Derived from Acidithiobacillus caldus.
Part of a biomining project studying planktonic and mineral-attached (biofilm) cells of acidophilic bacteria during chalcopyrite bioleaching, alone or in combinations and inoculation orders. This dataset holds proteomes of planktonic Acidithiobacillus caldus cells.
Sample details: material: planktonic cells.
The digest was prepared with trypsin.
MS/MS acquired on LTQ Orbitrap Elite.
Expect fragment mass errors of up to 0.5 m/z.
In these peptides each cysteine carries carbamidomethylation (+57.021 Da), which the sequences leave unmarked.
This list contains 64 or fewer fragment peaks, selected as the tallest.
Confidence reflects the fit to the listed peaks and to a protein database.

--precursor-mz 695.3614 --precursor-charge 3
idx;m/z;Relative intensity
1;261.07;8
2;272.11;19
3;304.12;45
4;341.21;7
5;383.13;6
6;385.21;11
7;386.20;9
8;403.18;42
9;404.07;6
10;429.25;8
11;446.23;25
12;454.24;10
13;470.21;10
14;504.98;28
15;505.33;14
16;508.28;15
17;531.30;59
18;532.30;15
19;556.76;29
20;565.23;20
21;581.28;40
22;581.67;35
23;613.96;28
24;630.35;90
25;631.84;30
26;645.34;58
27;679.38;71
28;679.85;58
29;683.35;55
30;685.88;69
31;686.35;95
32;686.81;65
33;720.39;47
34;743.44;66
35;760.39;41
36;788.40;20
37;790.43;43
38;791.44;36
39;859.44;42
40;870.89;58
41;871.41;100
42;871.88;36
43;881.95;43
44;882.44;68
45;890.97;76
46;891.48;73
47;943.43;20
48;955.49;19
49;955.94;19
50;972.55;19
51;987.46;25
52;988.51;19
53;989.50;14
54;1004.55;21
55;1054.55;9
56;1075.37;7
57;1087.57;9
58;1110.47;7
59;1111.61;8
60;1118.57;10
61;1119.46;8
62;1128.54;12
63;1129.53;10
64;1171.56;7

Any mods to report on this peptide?
No, none.

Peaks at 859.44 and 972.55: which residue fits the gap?
A gap of 113.11 fits leucine or isoleucine (L/I), residue mass 113.08.

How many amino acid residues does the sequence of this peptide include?
Residues: 17.

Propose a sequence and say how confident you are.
{"QVDRVENRDIVDVLEER": "99%"}

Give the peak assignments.
y(2)	304.12
y(5)	645.34
y(6)	760.39
y(7)	859.44
y(8)	972.55
y(9)	1087.57
y(11)++	679.38
y(14)++	871.41
y(14)+++	581.67
b(9)++	556.76
b(12)++	720.39
b(15)++	890.97
b(16)++	955.94

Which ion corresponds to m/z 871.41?
The ion at m/z 871.41 is y(14)++, corresponding to the last 14 residues (RVENRDIVDVLEER), charge 2+.

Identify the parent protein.
4-hydroxy-3-methylbut-2-en-1-yl diphosphate synthase (flavodoxin) (ispG, A0A1E7YLC6), residues 335 to 351.